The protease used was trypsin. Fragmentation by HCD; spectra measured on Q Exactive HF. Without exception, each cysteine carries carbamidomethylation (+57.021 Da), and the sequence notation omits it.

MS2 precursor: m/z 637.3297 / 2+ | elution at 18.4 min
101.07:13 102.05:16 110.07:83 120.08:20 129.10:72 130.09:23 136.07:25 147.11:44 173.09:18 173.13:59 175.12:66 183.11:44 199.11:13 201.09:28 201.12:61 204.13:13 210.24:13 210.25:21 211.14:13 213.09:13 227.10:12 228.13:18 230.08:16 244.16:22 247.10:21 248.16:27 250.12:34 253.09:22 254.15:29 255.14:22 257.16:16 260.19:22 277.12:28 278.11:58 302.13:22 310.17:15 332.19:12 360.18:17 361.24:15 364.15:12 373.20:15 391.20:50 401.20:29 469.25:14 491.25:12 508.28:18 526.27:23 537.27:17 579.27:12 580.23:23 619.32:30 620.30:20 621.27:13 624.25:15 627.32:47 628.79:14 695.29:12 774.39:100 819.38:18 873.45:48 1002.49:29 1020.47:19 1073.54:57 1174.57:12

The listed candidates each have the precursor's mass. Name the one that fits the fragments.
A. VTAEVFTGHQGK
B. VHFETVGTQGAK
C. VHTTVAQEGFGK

The answer is A, VTAEVFTGHQGK. Ion types: b and y; matched: 14 for A, 2 for B and 4 for C.

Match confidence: almost certain
Fragment assignments:
- 774.39: y7
- 110.07: imm H
- 129.10: y1-H2O
- 201.12: b2
- 173.13: a2
- 1073.54: y10
- 873.45: y8
- 627.32: y6
- 183.11: b2-H2O
- 147.11: y1
- 1002.49: y9
- 401.20: b4
- 254.15: b3-H2O
- 201.09: int(AE)
- 526.27: y5
- 130.09: y1-NH3
- 302.13: int(TAE)
- 244.16: a3
- 120.08: imm F
- 173.09: int(TA)
- 537.27: y10 2+
- 102.05: imm E
- 373.20: a4
- 469.25: y4
- 101.07: imm Q
- 204.13: y2
- 332.19: y3
- 1174.57: y11